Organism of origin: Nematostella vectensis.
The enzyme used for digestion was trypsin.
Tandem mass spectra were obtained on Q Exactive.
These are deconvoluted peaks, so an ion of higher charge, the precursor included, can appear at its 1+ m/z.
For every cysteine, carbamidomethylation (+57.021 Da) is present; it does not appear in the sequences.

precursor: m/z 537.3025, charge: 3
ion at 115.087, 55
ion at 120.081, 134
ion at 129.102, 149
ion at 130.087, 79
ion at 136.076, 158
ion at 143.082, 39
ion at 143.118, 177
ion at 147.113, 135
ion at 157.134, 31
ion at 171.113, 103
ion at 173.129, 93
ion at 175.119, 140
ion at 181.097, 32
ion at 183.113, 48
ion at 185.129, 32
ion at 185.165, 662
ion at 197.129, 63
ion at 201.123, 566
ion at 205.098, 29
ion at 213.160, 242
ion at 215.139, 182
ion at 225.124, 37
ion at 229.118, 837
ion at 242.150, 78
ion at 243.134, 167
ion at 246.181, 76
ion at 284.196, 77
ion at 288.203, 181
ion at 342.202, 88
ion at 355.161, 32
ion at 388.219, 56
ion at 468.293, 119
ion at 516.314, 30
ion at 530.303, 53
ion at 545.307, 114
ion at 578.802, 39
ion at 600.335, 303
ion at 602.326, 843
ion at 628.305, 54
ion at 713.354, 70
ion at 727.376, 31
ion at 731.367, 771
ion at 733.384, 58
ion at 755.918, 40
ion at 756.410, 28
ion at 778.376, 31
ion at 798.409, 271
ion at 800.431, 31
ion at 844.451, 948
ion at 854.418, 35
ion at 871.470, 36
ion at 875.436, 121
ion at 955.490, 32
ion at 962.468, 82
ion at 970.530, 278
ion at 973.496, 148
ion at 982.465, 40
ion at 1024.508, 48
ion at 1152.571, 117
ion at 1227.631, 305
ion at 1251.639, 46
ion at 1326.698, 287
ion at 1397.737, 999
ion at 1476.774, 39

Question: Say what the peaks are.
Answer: 147.113 (y1+) | 246.181 (y2+) | 600.335 (y5+) | 871.470 (y7+) | 970.530 (y8+) | 578.802 (y10++) | 1227.631 (y11+) | 1326.698 (y12+) | 1397.737 (y13+) | 755.918 (y14++) | 213.160 (b2+) | 284.196 (b3+) | 129.102 (y1-H2O+) | 130.087 (y1-NH3+) | 545.307 (b11-H2O++) | 185.165 (a2+) | 242.150 (int AVA) | 355.161 (int PEQ)

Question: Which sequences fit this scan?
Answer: VIAVAADVRDPEQVK (99%)